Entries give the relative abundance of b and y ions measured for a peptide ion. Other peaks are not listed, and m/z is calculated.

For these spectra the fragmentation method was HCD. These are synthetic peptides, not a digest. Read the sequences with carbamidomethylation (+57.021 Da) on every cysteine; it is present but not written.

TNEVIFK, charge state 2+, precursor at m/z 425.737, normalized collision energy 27
[147.113, 69] (y1)
[216.098, 51] (b2)
[294.181, 96] (y2)
[345.140, 19] (b3)
[375.213, 2] (y6(2+))
[407.265, 76] (y3)
[444.209, 9] (b4)
[506.334, 43] (y4)
[635.376, 100] (y5)
[749.419, 62] (y6)

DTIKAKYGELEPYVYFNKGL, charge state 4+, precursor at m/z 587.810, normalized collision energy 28
[132.102, 23] (y1)
[189.123, 3] (y2)
[217.082, 11] (b2)
[289.668, 8] (y5(2+))
[317.218, 14] (y3)
[330.166, 3] (b3)
[371.200, 36] (y6(2+))
[416.887, 2] (b11(3+))
[420.734, 6] (y7(2+))
[431.261, 28] (y4)
[529.298, 5] (b5)
[550.792, 3] (y9(2+))
[578.330, 65] (y5)
[624.827, 46] (b11(2+))
[673.354, 55] (b12(2+))
[741.393, 100] (y6)
[754.885, 94] (b13(2+))
[804.419, 31] (b14(2+))
[840.461, 12] (y7)
[885.951, 3] (b15(2+))
[1248.647, 4] (b11)

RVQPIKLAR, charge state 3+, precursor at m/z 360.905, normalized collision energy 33
[175.119, 18] (y1)
[192.621, 9] (b3(2+))
[244.171, 2] (y4(2+))
[246.156, 10] (y2)
[256.177, 15] (b2)
[349.240, 2] (y6(2+))
[359.240, 38] (y3)
[384.235, 100] (b3)
[481.288, 4] (b4)
[487.335, 69] (y4)
[594.372, 8] (b5)
[600.419, 10] (y5)
[697.472, 7] (y6)
[722.467, 1] (b6)

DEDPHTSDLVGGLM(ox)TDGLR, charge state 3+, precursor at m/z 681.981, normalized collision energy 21
[175.119, 13] (y1)
[245.077, 7] (b2)
[345.224, 7] (y3)
[354.671, 20] (y6(2+))
[411.213, 20] (y7(2+))
[439.724, 20] (y8(2+))
[460.251, 13] (y4)
[468.234, 80] (y9(2+))
[505.707, 20] (b9(2+))
[517.769, 27] (y10(2+))
[555.241, 27] (b10(2+))
[561.299, 47] (y5)
[583.752, 7] (b11(2+))
[612.262, 27] (b12(2+))
[668.804, 20] (b13(2+))
[708.334, 73] (y6)
[742.322, 20] (b14(2+))
[821.419, 13] (y7)
[842.920, 20] (y16(2+))
[878.440, 20] (y8)
[897.322, 13] (b8)
[900.433, 7] (y17(2+))
[935.461, 100] (y9)
[1010.406, 73] (b9)
[1109.475, 47] (b10)
[1166.496, 20] (b11)
[1223.517, 20] (b12)

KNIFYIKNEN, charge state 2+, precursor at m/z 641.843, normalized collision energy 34
[133.061, 21] (y1)
[243.145, 50] (b2)
[262.103, 10] (y2)
[356.229, 55] (b3)
[376.146, 21] (y3)
[503.298, 24] (b4)
[504.241, 100] (y4)
[511.295, 7] (b8(2+))
[575.816, 10] (b9(2+))
[617.325, 38] (y5)
[666.361, 40] (b5)
[779.445, 36] (b6)
[780.389, 26] (y6)
[907.540, 7] (b7)
[927.457, 26] (y7)
[1040.541, 10] (y8)
[1154.584, 10] (y9)

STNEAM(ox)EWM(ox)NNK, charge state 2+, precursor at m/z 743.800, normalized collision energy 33
[147.113, 27] (y1)
[189.087, 56] (b2)
[261.156, 44] (y2)
[303.130, 33] (b3)
[375.199, 89] (y3)
[432.173, 45] (b4)
[492.699, 3] (y7(2+))
[503.210, 16] (b5)
[522.234, 95] (y4)
[528.218, 7] (y8(2+))
[649.761, 8] (y10(2+))
[650.245, 8] (b6)
[708.313, 100] (y5)
[779.288, 5] (b7)
[837.356, 93] (y6)
[984.391, 91] (y7)
[1055.428, 85] (y8)
[1184.471, 22] (y9)
[1298.514, 12] (y10)

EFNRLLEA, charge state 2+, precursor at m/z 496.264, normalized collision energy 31
[219.098, 18] (y2)
[277.118, 9] (b2)
[330.677, 7] (b5(2+))
[547.262, 57] (b4)
[601.367, 9] (y5)
[660.346, 86] (b5)
[715.410, 91] (y6)
[773.430, 100] (b6)
[862.478, 20] (y7)
[902.473, 34] (b7)

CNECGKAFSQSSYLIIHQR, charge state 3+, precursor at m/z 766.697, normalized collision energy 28
[175.119, 20] (y1)
[220.622, 5] (y3(2+))
[275.081, 25] (b2)
[277.164, 15] (y4(2+))
[303.178, 25] (y2)
[333.706, 15] (y5(2+))
[390.248, 20] (y6(2+))
[404.123, 25] (b3)
[440.236, 65] (y3)
[515.296, 15] (y8(2+))
[553.320, 85] (y4)
[558.812, 15] (y9(2+))
[635.253, 15] (b11(2+))
[666.405, 100] (y5)
[678.769, 10] (b12(2+))
[775.410, 20] (y13(2+))
[779.489, 65] (y6)
[816.843, 20] (b14(2+))
[867.968, 15] (y15(2+))
[873.385, 10] (b15(2+))
[942.552, 35] (y7)
[947.983, 30] (y16(2+))
[998.456, 5] (b17(2+))
[1012.505, 25] (y17(2+))
[1029.584, 35] (y8)
[1116.616, 30] (y9)

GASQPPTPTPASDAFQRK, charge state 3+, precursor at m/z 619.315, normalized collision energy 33
[129.066, 11] (b2)
[147.113, 1] (y1)
[216.098, 21] (b3)
[325.193, 2] (y5(2+))
[344.156, 2] (b4)
[426.222, 1] (y7(2+))
[431.272, 2] (y3)
[510.267, 18] (y9(2+))
[560.791, 2] (y10(2+))
[578.341, 2] (y4)
[609.317, 16] (y11(2+))
[649.378, 10] (y5)
[659.841, 6] (y12(2+))
[708.367, 10] (y13(2+))
[756.894, 100] (y14(2+))
[764.405, 2] (y6)
[851.437, 4] (y7)
[922.474, 2] (y8)
[1019.527, 13] (y9)
[1120.575, 1] (y10)
[1217.627, 10] (y11)
[1318.675, 2] (y12)
[1415.728, 1] (y13)